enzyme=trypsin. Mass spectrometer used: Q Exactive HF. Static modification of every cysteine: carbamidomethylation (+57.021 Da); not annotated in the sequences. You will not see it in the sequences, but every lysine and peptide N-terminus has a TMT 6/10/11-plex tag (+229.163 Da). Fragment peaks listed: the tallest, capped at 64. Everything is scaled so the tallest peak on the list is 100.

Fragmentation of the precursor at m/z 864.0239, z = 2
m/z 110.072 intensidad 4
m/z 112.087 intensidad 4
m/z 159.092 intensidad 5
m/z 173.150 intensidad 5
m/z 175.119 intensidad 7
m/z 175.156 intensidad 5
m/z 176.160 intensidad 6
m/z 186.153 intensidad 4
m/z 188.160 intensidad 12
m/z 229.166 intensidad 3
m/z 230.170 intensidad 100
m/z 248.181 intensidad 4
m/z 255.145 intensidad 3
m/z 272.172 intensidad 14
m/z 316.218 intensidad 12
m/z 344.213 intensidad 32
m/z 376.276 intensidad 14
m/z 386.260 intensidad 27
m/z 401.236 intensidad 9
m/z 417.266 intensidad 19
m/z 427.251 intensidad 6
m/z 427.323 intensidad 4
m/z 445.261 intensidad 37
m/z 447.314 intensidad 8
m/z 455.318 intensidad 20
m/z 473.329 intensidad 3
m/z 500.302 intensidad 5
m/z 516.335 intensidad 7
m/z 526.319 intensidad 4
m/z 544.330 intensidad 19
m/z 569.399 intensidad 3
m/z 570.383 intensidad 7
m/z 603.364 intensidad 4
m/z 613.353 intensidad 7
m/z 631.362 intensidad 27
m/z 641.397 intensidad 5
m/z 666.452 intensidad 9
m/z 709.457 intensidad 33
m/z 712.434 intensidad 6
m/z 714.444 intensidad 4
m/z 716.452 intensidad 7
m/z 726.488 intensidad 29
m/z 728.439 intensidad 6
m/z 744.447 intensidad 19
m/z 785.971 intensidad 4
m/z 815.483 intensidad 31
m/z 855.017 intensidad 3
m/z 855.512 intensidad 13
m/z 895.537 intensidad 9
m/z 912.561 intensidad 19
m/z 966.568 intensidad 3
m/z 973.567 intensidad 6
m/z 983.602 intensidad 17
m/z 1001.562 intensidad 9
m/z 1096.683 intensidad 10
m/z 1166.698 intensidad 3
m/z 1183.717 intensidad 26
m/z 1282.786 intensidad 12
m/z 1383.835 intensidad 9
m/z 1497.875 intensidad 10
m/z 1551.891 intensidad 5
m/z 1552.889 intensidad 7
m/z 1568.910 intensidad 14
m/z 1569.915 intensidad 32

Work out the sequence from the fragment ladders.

The precursor sits at m/z 864.0239 with charge 2+, so the neutral mass is 1726.033 Da.

y ladder as read from the C-terminus, with water plus a proton (19.018) as the base:
y1 175.119: +156.101 = R
y2 272.172: +97.053 = P
y4 726.488: +454.316 = a gap, perhaps K(+229.16) + P
y5 912.561: +186.073 = W
y6 983.602: +71.041 = A
y7 1096.683: +113.081 = L/I
y8 1183.717: +87.034 = S
y9 1282.786: +99.069 = V
y10 1383.835: +101.049 = T
Gap between the last y ion and the whole peptide (MH+): 343.21 = N with the terminal +229.16

The b series goes from the N-terminus, and its starting value is a proton (1.007):
b1 344.213: +343.206 = N with the terminal +229.16
b2 445.261: +101.048 = T
b3 544.330: +99.069 = V
b4 631.362: +87.032 = S
b5 744.447: +113.085 = L/I
b6 815.483: +71.036 = A
b7 1001.562: +186.079 = W

The steps fix NTVSLAW[454.316 Da]PR, where a mass stands for residues that they leave open. Mass does not tell L from I, so L stands for either.

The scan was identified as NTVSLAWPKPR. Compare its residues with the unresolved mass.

454.316: PK[TMT6plex], 454.311 by calculation
Peptide mass: 1726.030 Da (calculated).

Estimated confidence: 0.99
Fragment assignments: imm R-NH3 = 112.087; imm W = 159.092; y1+ = 175.119; cleaved tag = 230.170; y2-NH3+ = 255.145; y2+ = 272.172; a1+ = 316.218; b1+ = 344.213; a2+ = 417.266; b2-H2O+ = 427.251; internal PK-CO = 427.323; b2+ = 445.261; internal PK = 455.318; a3+ = 516.335; b3-H2O+ = 526.319; b3+ = 544.330; a4+ = 603.364; b4-H2O+ = 613.353; b4+ = 631.362; internal WPK = 641.397; y4-NH3+ = 709.457; internal AWPK = 712.434; a5+ = 716.452; y4+ = 726.488; b9++ = 728.439; b5+ = 744.447; b6+ = 815.483; precursor-H2O++ = 855.017; precursor-NH3++ = 855.512; y5-NH3+ = 895.537; y5+ = 912.561; y6-NH3+ = 966.568; a7+ = 973.567; y6+ = 983.602; b7+ = 1001.562; y7+ = 1096.683; y8-NH3+ = 1166.698; y8+ = 1183.717; y9+ = 1282.786; y10+ = 1383.835